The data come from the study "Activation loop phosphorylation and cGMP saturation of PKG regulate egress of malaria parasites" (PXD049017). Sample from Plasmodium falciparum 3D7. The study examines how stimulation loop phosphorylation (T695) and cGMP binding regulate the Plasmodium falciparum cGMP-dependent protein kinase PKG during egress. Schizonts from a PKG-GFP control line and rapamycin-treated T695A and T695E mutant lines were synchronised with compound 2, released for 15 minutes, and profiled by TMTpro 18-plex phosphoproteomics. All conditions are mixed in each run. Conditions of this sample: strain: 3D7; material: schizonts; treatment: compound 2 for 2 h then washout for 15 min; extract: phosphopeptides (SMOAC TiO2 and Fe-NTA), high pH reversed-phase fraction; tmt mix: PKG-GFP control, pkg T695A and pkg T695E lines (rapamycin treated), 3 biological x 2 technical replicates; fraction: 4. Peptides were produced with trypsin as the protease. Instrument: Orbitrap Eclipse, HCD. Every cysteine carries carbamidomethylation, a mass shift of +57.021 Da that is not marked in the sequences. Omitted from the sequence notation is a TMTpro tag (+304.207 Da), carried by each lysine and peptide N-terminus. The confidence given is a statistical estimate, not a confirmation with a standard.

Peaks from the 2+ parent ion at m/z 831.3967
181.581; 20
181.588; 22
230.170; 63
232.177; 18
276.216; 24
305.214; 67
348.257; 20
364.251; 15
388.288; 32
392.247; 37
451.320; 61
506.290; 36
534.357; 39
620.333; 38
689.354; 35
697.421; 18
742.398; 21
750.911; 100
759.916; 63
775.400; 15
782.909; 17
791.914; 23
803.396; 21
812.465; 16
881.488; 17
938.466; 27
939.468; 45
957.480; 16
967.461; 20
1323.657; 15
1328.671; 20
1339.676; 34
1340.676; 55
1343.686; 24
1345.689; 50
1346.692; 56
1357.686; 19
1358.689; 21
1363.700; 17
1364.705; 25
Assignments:
305.214,intact tag
451.320,y(1)
534.357,y(2)-CH4SO
620.333,b(3)
392.247,b(1)
506.290,b(2)
689.354,b(4)-H3PO4
803.396,b(5)-H3PO4
697.421,y(3)-CH4SO
364.251,a(1)
What it could be: {"SNNS[+79.9663]NYM[+15.9949]K": 0.90, "SNNSNY[+79.9663]M[+15.9949]K": 0.05}
The doubt is over which residue is modified.
Modified residues: phosphorylation on S4 and oxidation on M7
Error: +0.7 ppm
Matched intensity: 29%
Residues whose order the peaks leave open: S4-M7